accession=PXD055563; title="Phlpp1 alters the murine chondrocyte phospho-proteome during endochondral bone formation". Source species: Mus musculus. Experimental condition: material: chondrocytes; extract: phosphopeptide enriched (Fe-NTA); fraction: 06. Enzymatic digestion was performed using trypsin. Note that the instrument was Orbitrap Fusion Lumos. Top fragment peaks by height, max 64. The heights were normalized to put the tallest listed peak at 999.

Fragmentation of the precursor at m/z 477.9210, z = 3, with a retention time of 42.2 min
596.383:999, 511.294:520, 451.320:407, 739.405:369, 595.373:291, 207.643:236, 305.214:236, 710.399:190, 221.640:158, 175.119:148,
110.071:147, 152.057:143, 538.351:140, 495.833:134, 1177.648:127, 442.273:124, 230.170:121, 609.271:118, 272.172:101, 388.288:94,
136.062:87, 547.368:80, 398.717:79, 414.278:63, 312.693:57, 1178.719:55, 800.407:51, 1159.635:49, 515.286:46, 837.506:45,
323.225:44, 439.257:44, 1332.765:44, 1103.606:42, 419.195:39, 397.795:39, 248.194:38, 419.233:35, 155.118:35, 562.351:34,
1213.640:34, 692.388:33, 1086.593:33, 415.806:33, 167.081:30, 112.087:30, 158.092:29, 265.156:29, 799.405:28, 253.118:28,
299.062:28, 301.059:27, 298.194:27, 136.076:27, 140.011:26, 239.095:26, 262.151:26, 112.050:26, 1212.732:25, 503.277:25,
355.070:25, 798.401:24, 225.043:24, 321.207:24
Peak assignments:
m/z 110.071: immonium H
m/z 221.640: b1^2+
m/z 298.194: y3^2+
m/z 305.214: whole tag
m/z 312.693: b3-98^2+
m/z 398.717: b5-98^2+
m/z 414.278: a1
m/z 419.195: b4^2+
m/z 442.273: b1
m/z 451.320: y1
m/z 511.294: b2-98
m/z 538.351: y2
m/z 595.373: y3
m/z 609.271: b2
m/z 692.388: y4-18
m/z 710.399: y4
m/z 739.405: b4-98
Best candidate: (+304.21)-HS(+79.97)LDGSK(+304.21) (99%)
PTMs: a TMTpro tag on the N-terminus, phosphorylation on S2 and a TMTpro tag on K7
Formula: C46[13C]14H101N12[15N]4O21P
Explained intensity: 46%
Bonds covered: 6 of 6
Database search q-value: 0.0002
Organism: Mus musculus
Measured neutral mass: 1430.741 Da
Stretches of unproven order: none